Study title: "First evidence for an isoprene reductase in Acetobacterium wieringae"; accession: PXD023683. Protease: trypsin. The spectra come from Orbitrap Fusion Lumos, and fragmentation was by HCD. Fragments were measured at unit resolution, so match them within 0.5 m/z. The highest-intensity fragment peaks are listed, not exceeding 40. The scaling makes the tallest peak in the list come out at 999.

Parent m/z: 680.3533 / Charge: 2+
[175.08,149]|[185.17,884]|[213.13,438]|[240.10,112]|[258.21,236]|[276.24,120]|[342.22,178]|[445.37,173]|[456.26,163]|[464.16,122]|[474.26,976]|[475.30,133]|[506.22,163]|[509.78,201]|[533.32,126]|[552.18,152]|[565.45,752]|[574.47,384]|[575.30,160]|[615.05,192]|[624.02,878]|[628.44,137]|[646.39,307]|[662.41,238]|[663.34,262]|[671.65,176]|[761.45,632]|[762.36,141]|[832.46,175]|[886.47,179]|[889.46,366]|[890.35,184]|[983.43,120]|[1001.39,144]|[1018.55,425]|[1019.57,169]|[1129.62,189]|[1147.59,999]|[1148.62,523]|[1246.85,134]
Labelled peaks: y2 276.24, y4 474.26, y5 575.30, y6 646.39, y7 761.45, y8 889.46, y8++ 445.37, y9 1018.55, y9++ 509.78, y10 1147.59, y10++ 574.47, y11++ 624.02, b2 213.13, b3 342.22, b8 886.47, b9 983.43, y2-H2O 258.21, y4-H2O 456.26, y6-H2O 628.44, y10-H2O 1129.62, y10-H2O++ 565.45, y11-H2O++ 615.05, a2 185.17, parent-H2O++ 671.65, y4 isotope 475.30, y7 isotope 762.36, y8 isotope 890.35, y9 isotope 1019.57, y10 isotope 1148.62
Top candidate: IVEEKDATPTEK - confident, 99%
Cleavages seen: 10 of 11; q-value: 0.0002; Precursor neutral mass: 1358.692 Da